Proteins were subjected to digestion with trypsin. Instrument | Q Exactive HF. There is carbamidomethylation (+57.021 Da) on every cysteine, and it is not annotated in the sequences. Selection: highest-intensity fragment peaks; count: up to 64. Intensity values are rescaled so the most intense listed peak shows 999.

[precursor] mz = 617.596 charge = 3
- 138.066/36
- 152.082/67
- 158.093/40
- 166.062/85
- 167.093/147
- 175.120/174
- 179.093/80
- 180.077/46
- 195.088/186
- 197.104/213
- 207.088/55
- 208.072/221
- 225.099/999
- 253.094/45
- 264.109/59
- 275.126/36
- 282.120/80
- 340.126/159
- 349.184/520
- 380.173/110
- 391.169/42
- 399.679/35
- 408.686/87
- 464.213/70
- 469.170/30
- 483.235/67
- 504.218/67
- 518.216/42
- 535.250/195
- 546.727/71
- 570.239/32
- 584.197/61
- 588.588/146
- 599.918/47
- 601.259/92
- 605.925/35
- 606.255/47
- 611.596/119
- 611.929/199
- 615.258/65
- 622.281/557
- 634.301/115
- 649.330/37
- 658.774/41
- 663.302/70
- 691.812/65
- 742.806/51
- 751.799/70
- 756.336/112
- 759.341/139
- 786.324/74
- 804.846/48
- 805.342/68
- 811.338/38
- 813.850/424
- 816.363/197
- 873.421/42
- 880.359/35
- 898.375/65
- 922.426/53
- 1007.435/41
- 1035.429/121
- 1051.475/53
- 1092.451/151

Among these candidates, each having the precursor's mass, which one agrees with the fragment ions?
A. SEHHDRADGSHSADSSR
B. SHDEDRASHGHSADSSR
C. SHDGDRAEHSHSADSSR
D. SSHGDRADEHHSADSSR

Candidate B. Totals of matched b and y ions: 12 for A, 26 for B, 16 for C and 13 for D.

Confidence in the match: confident, 99%
Fragment matches:
- 225.099: b2
- 622.281: y6
- 349.184: y3
- 813.850: y15^2
- 197.104: a2
- 611.929: precursor-17^3
- 816.363: y8
- 535.250: y5
- 195.088: int(HG)
- 175.120: y1
- 340.126: b3
- 1092.451: b10
- 167.093: int(HG-28)
- 588.588: y16^3
- 759.341: y7
- 1035.429: b9
- 611.596: precursor-18^3
- 634.301: y12^2
- 756.336: y14^2
- 380.173: y7^2
- 408.686: y8^2
- 282.120: int(SHG)
- 786.324: b15-18^2
- 546.727: b10^2
- 464.213: y4
- 751.799: b14^2
- 805.342: y15-17^2
- 615.258: b11^2
- 691.812: y13^2
- 898.375: b8
- 584.197: b5
- 264.109: int(SHG-18)
- 207.088: b2-18
- 742.806: b14-18^2
- 804.846: y15-18^2
- 606.255: b11-18^2
- 253.094: int(HD)
- 518.216: b9^2
- 1007.435: a9
- 658.774: b12^2
- 158.093: y1-17
- 811.338: b7
- 880.359: b8-18
- 399.679: y8-18^2
- 469.170: b4